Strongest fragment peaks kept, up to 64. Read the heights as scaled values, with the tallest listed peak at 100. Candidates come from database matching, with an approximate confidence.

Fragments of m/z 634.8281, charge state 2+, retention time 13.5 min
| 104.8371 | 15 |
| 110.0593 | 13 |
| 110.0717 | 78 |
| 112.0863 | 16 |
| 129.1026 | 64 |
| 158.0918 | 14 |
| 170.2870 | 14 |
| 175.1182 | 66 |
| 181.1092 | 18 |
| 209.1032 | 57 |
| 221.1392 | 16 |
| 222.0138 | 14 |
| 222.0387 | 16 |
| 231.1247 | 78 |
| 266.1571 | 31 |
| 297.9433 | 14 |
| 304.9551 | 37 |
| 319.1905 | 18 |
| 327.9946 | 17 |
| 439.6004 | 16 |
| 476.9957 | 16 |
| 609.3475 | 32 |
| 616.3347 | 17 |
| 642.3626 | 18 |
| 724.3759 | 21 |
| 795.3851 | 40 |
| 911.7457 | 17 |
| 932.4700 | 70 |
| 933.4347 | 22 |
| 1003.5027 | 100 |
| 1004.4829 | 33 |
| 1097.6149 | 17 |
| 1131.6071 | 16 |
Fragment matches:
y1	175.1182
y5	609.3475
y6	724.3759
y7	795.3851
y8	932.4700
y9	1003.5027
b2	266.1571
y1-NH3	158.0918
b3-H2O	319.1905
internal HA-CO	181.1092
internal HA	209.1032
imm H	110.0717
imm R-NH3	112.0863
Best hit: KHAHADLSAYR, 0.99
Molecular formula: C55H85N19O16
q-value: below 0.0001
Protein's organism: Mycobacterium tuberculosis
Measured neutral mass: 1267.642 Da

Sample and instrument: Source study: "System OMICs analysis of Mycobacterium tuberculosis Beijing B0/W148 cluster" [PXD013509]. The material is from Mycobacterium tuberculosis. Sample conditions: material: cells; medium: Middlebrook 7H9 with OADC; extract: whole-cell lysate, in-gel trypsin digest. The peptides come from proteins digested with trypsin. Instrument | Q Exactive.